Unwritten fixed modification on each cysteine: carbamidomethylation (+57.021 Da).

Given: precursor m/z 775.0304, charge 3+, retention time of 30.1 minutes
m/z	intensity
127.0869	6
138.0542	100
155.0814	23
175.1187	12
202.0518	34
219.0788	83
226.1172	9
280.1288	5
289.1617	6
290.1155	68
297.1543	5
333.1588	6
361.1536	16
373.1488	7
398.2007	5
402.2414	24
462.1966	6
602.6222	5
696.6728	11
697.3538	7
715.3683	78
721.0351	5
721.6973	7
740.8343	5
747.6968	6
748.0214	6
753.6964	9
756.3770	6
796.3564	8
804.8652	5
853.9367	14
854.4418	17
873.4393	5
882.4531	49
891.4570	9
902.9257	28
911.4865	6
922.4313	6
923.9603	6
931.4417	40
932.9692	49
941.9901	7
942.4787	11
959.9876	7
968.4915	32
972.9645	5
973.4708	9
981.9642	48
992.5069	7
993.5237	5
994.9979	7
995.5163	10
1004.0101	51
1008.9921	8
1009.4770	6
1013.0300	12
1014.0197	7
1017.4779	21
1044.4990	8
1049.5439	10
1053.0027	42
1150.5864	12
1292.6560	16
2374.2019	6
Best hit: AM[Oxidation]AATGPVQEEGRIT[Phospho]PTDINR
Match confidence: 95%
Calculated mass: 2322.0675 Da
Mass error: +0.8 ppm
Matched intensity: 70%
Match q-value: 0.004
Species: Caenorhabditis elegans
Peaks accounted for:
175.12 y1 +R
289.16 y2 +N
402.24 y3 +I
715.37 y6 +PTD
1009.48 y8 +IT[Phospho]
740.83 y12++
902.93 y15++ +PVQ
931.44 y16++ +G
981.96 y17++ +T
1017.48 y18++ +A
1053.00 y19++ +A
219.08 b2 +AM[Oxidation]
290.12 b3 +A
361.15 b4 +A
462.20 b5 +T
804.87 b15++
697.35 y6-H2O
911.49 y8-H3PO4
853.94 y15-H3PO4++
882.45 y16-H3PO4++
922.43 y16-H2O++
932.97 y17-H3PO4++
972.96 y17-H2O++
968.49 y18-H3PO4++
1004.01 y19-H3PO4++
1044.50 y19-NH3++
155.08 b2-CH4SO
226.12 b3-CH4SO
297.15 b4-CH4SO
398.20 b5-CH4SO
796.36 b15-NH3++
333.16 a4
753.70 prec-CH4SO+++
854.44 y15-H3PO4++ isotope
973.47 y17-H2O++ isotope

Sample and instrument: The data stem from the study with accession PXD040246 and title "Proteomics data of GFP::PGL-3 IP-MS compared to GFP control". Material from Caenorhabditis elegans was analysed. Sample conditions: material: embryos; treatment: heat stress (26 °C); extract: GFP-Trap immunoprecipitation. The peptides result from digestion with trypsin. MS/MS on Orbitrap Exploris 480, fragmentation by HCD.